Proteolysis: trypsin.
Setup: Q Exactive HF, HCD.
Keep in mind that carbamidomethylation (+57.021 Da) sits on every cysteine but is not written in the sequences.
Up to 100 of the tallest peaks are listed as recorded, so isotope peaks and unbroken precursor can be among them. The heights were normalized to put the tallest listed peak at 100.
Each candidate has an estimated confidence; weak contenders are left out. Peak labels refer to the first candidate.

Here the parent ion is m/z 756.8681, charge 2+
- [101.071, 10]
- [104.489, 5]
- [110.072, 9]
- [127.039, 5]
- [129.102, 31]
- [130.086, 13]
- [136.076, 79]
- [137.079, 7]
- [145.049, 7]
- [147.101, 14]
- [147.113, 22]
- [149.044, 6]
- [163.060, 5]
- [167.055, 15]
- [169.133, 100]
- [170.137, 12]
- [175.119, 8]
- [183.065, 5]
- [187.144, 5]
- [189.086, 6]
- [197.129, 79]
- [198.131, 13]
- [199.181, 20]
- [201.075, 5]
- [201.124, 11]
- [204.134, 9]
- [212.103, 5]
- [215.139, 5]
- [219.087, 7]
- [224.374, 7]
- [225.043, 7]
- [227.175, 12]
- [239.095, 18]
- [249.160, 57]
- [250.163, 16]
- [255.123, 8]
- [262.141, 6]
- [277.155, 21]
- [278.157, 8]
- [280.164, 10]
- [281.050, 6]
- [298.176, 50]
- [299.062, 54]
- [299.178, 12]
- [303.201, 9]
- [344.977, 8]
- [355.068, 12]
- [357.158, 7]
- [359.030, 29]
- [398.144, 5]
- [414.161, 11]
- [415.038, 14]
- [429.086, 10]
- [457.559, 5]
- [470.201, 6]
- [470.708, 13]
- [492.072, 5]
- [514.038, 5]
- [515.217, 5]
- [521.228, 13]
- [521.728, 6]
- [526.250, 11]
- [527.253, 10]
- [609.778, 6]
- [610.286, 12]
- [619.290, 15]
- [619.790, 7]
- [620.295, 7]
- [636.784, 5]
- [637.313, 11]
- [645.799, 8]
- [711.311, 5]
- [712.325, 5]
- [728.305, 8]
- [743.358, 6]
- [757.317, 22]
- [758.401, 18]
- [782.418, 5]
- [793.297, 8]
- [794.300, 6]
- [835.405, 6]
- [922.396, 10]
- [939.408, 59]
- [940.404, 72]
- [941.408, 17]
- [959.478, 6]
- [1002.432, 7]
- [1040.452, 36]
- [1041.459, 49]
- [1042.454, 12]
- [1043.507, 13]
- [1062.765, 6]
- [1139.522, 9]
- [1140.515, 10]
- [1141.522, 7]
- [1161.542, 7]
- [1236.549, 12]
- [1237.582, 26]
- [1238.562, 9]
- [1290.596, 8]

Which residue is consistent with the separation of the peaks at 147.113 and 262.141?
Taking the difference yields 115.028, in agreement with aspartate (D), residue mass 115.027.

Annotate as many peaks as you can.
136.076 [Imm-Y], 939.408 [y_8], 249.160 [a_2], 298.176 [int PVT], 1040.452 [y_9], 129.102 [y_1-H2O], 147.113 [y_1], 277.155 [b_2], 250.163 [a_2 isotope], 130.086 [y_1-NH3], 299.178 [int PVT isotope], 526.250 [y_4], 414.161 [int PNSD], 280.164 [int PVT-H2O], 1139.522 [y_10], 728.305 [y_6], 278.157 [b_2 isotope], 137.079 [Imm-Y isotope], 470.201 [y_8++], 262.141 [y_2]

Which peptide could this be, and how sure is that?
{"IYPVTPNSDTYDK": "99%"}

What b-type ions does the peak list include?
b2.

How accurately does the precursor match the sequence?
We calculate m/z 756.8645, so the error is +4.8 ppm.

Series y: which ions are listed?
y1, y2, y4, y6, y8, y9 and y10.

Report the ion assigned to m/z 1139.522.
The identity of the m/z 1139.522 peak is y_10: the last 10 residues (VTPNSDTYDK), charge 1+.